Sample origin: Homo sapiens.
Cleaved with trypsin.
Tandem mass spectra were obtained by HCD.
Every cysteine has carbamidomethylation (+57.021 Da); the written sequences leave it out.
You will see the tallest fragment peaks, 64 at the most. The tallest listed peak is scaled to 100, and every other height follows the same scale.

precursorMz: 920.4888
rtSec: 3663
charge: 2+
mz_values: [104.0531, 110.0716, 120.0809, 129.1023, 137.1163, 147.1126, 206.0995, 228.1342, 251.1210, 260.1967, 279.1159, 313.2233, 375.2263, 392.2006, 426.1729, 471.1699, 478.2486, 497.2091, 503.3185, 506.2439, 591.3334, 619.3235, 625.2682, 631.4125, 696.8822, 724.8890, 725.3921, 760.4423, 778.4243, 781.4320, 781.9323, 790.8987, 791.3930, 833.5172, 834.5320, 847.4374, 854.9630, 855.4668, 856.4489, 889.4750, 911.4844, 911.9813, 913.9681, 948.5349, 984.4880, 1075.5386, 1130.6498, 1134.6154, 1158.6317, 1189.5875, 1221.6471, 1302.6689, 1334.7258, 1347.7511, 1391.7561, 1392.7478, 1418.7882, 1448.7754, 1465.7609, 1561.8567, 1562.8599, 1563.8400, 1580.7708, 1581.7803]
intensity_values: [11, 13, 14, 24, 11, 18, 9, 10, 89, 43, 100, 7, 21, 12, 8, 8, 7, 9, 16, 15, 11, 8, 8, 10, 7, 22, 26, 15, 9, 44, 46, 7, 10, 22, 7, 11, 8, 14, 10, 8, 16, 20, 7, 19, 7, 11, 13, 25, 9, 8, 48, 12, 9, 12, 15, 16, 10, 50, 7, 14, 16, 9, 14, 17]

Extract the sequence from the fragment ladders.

From precursor m/z 920.4888 and charge 2+, the neutral mass comes to 1838.963 Da.

The y series is read from the C-terminus and starts from water plus a proton (19.018):
y1 147.1126: +128.0948 = K
y2 260.1967: +113.0841 = L/I
y3 375.2263: +115.0296 = D
y4 503.3185: +128.0922 = K
y5 631.4125: +128.0940 = K
y7 833.5172: +202.1047 = perhaps T + T
y8 948.5349: +115.0177 = D
y9 1134.6154: +186.0805 = W
y10 1221.6471: +87.0317 = S
y11 1334.7258: +113.0787 = L/I
y12 1391.7561: +57.0303 = G
y13 1448.7754: +57.0193 = G
y14 1561.8567: +113.0813 = L/I
MH+ exceeds the last y ion by 278.11, corresponding to a gap that could be F + M

b fragments, read from the N-terminus, starting with one proton (1.007):
b2 279.1159: +278.1086 = a gap that could be D + Y, or F + M
b3 392.2006: +113.0847 = L/I
b 506.2439: +114.0433 = perhaps N, or G + G
b 619.3235: +113.0796 = L/I
b 1465.7609: +846.4374 = an open gap
b 1580.7708: +115.0099 = D
Gap between the last b ion and the whole peptide (MH+, less water): 241.19 = a gap that could be K + L/I

Putting the steps together: [gap 278.1086]LGGLSWD[gap 202.1047]KKDLK. This is not a full sequence. L stands for leucine or isoleucine, which have the same mass.

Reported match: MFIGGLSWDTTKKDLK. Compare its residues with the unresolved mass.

MF weighs 278.109, for the gap of 278.1086.
TT weighs 202.095, for the gap of 202.1047.
The peptide's calculated mass is 1838.960 Da.

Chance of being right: 99%
Labelled peaks:
147.11 → y1
260.20 → y2
375.23 → y3
503.32 → y4
631.41 → y5
833.52 → y7
948.53 → y8
1134.62 → y9
1221.65 → y10
1334.73 → y11
1391.76 → y12
1448.78 → y13
724.89 → y13 2+
1561.86 → y14
781.43 → y14 2+
854.96 → y15 2+
279.12 → b2
392.20 → b3
506.24 → b5
619.32 → b6
1465.76 → b13
1580.77 → b14
790.90 → b14 2+
847.44 → b15 2+
129.10 → y1-H2O
251.12 → a2
478.25 → a5
591.33 → a6
911.48 → precursor-H2O 2+
911.98 → precursor-NH3 2+
228.13 → internal IGG
104.05 → imm. M
120.08 → imm. F
725.39 → y13 2+ isotope
781.93 → y14 2+ isotope
855.47 → y15 2+ isotope
1392.75 → y12 isotope
1562.86 → y14 isotope
1581.78 → b14 isotope